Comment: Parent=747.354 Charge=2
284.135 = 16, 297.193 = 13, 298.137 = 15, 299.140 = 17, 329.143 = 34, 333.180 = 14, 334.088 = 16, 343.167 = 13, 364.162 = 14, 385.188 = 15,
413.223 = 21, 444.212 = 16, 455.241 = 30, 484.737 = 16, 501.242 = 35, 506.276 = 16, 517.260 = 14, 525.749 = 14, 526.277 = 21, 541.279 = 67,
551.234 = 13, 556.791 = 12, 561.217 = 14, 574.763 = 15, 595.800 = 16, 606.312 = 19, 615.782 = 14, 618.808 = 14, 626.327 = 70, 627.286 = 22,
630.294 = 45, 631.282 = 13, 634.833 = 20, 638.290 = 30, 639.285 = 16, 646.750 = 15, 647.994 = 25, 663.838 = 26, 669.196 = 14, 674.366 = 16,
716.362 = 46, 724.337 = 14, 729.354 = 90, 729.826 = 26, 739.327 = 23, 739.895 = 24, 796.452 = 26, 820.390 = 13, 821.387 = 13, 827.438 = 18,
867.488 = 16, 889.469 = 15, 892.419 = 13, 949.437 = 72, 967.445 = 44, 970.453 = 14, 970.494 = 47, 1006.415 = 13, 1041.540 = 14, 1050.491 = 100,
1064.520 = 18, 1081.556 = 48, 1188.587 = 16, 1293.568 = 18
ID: LSDQTGYVEYYR (almost certain)
PTMs: none; Elemental formula: C67H96N16O23; Intensity explained: 28%; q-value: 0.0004; Source protein: Protein tweety homolog 2 (TTYH2, Q9BSA4); Measured neutral mass: 1492.693 Da
Assigned peaks: 298.137 (b(3)-H2O) | 444.212 (b(4)) | 501.242 (y(3)) | 525.749 (y(8)(2+)) | 630.294 (y(4)) | 638.290 (y(10)-H2O(2+)) | 729.354 (y(5)) | 892.419 (y(6)) | 949.437 (y(7)) | 1050.491 (y(8)) | 1293.568 (y(10))

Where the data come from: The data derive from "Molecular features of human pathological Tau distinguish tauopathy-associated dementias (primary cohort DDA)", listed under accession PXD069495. This one is from Homo sapiens. Recorded for this sample: material: cerebral cortex; clinical group: chronic traumatic encephalopathy; extract: sarkosyl-insoluble fraction. Digestion was done with trypsin. Data acquired on timsTOF Pro.